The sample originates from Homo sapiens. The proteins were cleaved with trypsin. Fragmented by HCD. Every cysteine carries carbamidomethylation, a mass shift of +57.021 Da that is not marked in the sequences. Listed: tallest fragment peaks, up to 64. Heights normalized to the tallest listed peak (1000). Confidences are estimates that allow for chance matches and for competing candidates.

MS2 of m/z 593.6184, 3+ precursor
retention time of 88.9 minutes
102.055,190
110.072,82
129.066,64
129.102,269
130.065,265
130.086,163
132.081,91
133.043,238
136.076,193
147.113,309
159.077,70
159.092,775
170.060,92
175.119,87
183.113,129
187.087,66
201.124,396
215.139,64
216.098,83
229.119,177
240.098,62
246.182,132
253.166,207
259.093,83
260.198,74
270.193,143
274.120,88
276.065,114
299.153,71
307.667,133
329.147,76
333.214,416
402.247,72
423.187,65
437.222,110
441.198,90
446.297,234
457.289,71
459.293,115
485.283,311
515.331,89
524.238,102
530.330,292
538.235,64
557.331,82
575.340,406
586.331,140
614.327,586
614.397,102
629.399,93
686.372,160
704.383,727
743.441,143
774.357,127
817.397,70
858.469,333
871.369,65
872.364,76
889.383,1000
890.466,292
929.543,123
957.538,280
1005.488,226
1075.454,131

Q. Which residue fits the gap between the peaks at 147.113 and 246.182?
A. The residue mass of valine (V) is 99.068, which matches the gap of 99.069.

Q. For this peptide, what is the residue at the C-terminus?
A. Lysine, i.e. K.

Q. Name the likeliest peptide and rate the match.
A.
#1 LRSQECDWEEISVK | 0.99

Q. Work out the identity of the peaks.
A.
  102.055 E immonium
  129.102 y1-H2O
  130.086 y1-NH3
  133.043 C(cam) immonium
  147.113 y1
  159.092 W immonium
  183.113 IS-H2O internal
  201.124 IS internal
  215.139 y4-NH3++
  216.098 SQ internal
  246.182 y2
  253.166 b2-NH3
  259.093 EE internal
  270.193 b2
  276.065 CD internal
  299.153 b5-NH3++
  307.667 b5++
  333.214 y3
  437.222 y7-NH3++
  446.297 y4
  457.289 a4
  485.283 b4
  538.235 b8++
  557.331 y5-H2O
  575.340 y5
  586.331 a5
  614.327 b5
  686.372 y6-H2O
  704.383 y6
  774.357 b6
  871.369 b7-H2O
  872.364 b7-NH3
  889.383 b7
  890.466 y7
  1005.488 y8
  1075.454 b8

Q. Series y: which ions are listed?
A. y1, y2, y3, y4, y5, y6, y7 and y8.

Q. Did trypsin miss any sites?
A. Missed cleavages: 1; C-terminal to R2.

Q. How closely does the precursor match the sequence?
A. Calc. m/z 593.6174, error +1.6 ppm.

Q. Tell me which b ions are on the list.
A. b2, b4, b5, b6, b7 and b8.